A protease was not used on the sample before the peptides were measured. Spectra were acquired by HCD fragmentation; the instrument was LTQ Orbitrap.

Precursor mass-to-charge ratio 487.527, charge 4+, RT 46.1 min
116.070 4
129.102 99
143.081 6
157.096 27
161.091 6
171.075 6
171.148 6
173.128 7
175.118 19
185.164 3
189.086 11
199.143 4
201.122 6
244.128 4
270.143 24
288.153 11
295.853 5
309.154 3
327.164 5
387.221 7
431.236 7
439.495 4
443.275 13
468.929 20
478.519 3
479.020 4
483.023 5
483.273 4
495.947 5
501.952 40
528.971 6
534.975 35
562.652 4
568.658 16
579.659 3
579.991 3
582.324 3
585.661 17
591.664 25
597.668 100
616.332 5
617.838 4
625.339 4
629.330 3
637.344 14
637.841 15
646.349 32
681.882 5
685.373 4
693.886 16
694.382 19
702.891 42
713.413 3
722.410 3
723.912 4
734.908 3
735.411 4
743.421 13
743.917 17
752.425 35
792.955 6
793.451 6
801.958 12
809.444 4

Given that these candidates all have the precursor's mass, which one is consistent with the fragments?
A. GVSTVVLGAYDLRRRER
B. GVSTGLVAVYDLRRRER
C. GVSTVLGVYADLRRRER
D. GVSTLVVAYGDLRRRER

GVSTVVLGAYDLRRRER (A).

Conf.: firm
Peak annotations:
- y15+++, 597.67
- a2, 129.10
- y11++, 702.89
- y12+++, 501.95
- y13+++, 534.98
- y12++, 752.43
- y10++, 646.35
- b2, 157.10
- b16+++, 591.66
- int VST-H2O, 270.14
- y11+++, 468.93
- y1, 175.12
- y11-NH3++, 694.38
- y12-NH3++, 743.92
- y11-H2O++, 693.89
- y14+++, 568.66
- y10-NH3++, 637.84
- y10-H2O++, 637.34
- y12-H2O++, 743.42
- y6++, 443.28
- y13++, 801.96
- int ST, 189.09
- int VST, 288.15
- y10+++, 431.24
- int VSTV, 387.22
- int TV-CO, 173.13
- int ST-CO, 161.09
- int VV-CO, 171.15
- int ST-H2O, 171.08
- y13-NH3++, 793.45
- int TV, 201.12
- y13-H2O++, 792.96
- y6+++, 295.85
- p-H2O++++, 483.02
- b4-H2O, 327.16
- int VV, 199.14
- b3, 244.13
- p-NH3++++, 483.27
- b14-H2O++, 735.41
- y9++, 617.84
- b8, 713.41
- y8++, 582.32